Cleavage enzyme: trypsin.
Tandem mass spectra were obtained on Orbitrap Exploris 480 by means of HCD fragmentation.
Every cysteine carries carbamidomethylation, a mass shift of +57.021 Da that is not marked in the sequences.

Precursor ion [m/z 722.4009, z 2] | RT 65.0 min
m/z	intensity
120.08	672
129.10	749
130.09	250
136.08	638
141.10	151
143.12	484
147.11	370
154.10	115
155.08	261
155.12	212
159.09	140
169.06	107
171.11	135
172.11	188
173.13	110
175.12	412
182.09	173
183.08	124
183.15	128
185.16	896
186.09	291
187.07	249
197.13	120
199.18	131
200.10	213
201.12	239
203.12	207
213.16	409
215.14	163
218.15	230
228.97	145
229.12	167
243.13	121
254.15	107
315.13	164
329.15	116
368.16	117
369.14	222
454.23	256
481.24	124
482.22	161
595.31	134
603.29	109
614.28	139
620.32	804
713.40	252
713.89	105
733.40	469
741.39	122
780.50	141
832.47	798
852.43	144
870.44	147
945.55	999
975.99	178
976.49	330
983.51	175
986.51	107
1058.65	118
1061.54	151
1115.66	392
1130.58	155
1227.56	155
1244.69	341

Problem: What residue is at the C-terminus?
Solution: R (arginine).

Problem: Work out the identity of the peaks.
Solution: 175.12 [y1]; 620.32 [y6]; 733.40 [y7]; 832.47 [y8]; 945.55 [y9]; 1115.66 [y11]; 1244.69 [y12]; 200.10 [b2]; 329.15 [b3]; 603.29 [y6-NH3]; 182.09 [b2-H2O]; 183.08 [b2-NH3]; 368.16 [b4-H2O]; 369.14 [b4-NH3]; 481.24 [b5-H2O]; 482.22 [b5-NH3]; 595.31 [b6-NH3]; 172.11 [a2]; 713.40 [p-H2O^2]; 713.89 [p-NH3^2]; 143.12 [internal GI-CO]; 155.08 [internal PG]; 169.06 [internal EG-H2O]; 171.11 [internal GI]; 185.16 [internal IV-CO]; 187.07 [internal EG]; 213.16 [internal IV]; 120.08 [immonium F]

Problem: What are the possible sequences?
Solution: QAEGIIVLPGFGSR
Est. probability: 99%

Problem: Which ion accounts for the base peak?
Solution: Ion y9 is the peak at m/z 945.55: the last 9 residues (IVLPGFGSR), charge 1+.

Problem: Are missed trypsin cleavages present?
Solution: There are none.